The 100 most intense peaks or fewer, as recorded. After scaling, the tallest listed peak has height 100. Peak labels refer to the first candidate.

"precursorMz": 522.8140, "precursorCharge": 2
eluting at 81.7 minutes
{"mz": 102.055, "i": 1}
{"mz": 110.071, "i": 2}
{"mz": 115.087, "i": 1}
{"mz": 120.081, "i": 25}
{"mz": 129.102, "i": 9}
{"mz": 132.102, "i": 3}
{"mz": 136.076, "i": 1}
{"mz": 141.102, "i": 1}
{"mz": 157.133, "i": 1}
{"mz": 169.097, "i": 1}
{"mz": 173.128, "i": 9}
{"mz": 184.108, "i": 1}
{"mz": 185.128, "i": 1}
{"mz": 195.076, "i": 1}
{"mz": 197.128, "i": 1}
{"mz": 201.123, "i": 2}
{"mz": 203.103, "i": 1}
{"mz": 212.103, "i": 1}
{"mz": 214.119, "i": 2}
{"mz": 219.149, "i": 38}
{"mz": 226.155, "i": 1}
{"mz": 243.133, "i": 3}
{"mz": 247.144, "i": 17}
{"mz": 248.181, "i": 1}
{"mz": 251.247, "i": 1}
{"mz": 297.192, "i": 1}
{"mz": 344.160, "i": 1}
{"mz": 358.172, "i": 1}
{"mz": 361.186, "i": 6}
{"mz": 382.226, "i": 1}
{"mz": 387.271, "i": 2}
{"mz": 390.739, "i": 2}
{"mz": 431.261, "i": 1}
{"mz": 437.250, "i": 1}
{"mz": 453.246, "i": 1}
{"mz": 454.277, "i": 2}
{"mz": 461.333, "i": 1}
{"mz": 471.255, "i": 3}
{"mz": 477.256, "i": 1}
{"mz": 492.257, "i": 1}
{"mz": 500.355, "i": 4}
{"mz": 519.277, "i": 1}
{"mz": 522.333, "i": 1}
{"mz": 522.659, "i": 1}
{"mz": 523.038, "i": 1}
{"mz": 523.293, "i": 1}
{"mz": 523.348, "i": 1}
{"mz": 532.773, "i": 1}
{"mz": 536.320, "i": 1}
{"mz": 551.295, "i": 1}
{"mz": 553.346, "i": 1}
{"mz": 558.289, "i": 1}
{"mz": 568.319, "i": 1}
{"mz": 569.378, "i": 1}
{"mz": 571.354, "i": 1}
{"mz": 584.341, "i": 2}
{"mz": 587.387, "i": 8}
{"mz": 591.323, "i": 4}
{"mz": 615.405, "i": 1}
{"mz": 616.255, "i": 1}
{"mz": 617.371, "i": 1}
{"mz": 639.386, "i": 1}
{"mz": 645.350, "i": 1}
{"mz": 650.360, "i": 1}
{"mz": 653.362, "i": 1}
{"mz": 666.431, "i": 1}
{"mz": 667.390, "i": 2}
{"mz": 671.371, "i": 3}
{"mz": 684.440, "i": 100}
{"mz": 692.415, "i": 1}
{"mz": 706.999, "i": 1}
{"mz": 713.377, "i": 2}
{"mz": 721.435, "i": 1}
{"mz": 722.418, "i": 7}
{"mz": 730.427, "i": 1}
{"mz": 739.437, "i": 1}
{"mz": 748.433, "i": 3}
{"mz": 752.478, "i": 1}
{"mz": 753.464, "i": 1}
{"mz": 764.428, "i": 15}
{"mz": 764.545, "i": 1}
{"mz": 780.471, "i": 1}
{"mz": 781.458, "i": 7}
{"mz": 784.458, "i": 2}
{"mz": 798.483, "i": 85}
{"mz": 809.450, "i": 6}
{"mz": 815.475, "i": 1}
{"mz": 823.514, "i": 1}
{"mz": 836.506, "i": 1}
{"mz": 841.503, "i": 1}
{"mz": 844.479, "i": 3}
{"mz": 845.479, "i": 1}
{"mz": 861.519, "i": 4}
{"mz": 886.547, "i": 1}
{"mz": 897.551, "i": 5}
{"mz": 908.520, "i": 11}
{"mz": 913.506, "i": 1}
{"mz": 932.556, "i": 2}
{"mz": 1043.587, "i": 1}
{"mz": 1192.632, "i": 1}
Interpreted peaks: 120.081 is F immonium; 132.102 is y1; 173.128 is SL-28 internal; 184.108 is NP-28 internal; 201.123 is SL internal; 212.103 is NP internal; 214.119 is VN internal; 219.149 is a2; 247.144 is b2; 344.160 is b3-17; 361.186 is b3; 387.271 is y3; 390.739 is y7-18^2; 454.277 is PSLR internal; 500.355 is y4; 553.346 is PSLRV internal; 569.378 is y5-18; 587.387 is y5; 666.431 is y6-18; 684.440 is y6; 780.471 is y7-18; 781.458 is y7-17; 798.483 is y7; 897.551 is y8
Best match: FVNPSLRVL
Probability: 99%
Mods: none; Elemental formula: C49H81N13O12; Mass error: +0.7 ppm; Intensity explained: 72%; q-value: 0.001; Taxon: Homo sapiens; Order taken from the database: R7-V8

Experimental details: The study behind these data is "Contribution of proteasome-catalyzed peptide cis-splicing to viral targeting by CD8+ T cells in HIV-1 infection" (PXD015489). Origin (species): Homo sapiens. Experimental condition: strain: CD4.221 HLA-C*03:03 transfectant; material: B cell line cells; treatment: HIV-1 NL4-3 infection; extract: HLA class I-bound peptides (W6/32 immunoprecipitation). The peptides under study were measured in the absence of a protease digestion step. What were the spectra measured on? Orbitrap Fusion Lumos.